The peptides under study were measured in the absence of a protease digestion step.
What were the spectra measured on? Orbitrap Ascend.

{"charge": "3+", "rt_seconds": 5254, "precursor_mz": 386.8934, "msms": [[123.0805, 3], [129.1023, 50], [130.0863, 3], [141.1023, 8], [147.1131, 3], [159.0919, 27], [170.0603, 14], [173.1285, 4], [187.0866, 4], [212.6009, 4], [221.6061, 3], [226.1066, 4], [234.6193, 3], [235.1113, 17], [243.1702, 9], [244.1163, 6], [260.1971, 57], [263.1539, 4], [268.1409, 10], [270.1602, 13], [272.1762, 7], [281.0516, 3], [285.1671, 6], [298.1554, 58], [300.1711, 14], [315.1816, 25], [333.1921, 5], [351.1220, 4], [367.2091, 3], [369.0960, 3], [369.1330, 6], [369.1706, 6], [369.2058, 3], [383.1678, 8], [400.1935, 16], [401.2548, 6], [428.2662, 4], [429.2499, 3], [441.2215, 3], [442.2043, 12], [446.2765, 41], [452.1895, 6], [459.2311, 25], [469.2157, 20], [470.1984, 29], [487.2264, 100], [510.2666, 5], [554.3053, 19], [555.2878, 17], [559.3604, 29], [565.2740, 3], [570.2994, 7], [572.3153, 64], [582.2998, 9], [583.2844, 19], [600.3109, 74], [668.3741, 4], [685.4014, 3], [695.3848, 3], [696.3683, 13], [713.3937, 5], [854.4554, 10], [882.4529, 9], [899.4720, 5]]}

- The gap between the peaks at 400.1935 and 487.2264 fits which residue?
  The gap amounts to 87.0329; the matching residue is serine (S) at residue mass 87.0320.

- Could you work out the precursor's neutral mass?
  Neutral mass = 3 × (m/z − 1.00728) = 1157.658 Da.

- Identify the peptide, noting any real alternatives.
  QRDSLLWKL
Conf.: very strong

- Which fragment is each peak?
  159.0919,imm W
235.1113,b4-H2O^2
243.1702,y2-NH3
244.1163,b4^2
260.1971,y2
268.1409,b2-NH3
272.1762,int. LW-CO
285.1671,b2
300.1711,int. LW
315.1816,int. WK
383.1678,b3-NH3
400.1935,b3
428.2662,y3-H2O
429.2499,y3-NH3
446.2765,y3
459.2311,a4
469.2157,b4-H2O
470.1984,b4-NH3
487.2264,b4
559.3604,y4
572.3153,a5
582.2998,b5-H2O
583.2844,b5-NH3
600.3109,b5
685.4014,a6
695.3848,b6-H2O
696.3683,b6-NH3
713.3937,b6
882.4529,b7-NH3
899.4720,b7

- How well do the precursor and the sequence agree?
  The calculated value is m/z 386.8925, and the resulting error is +2.3 ppm.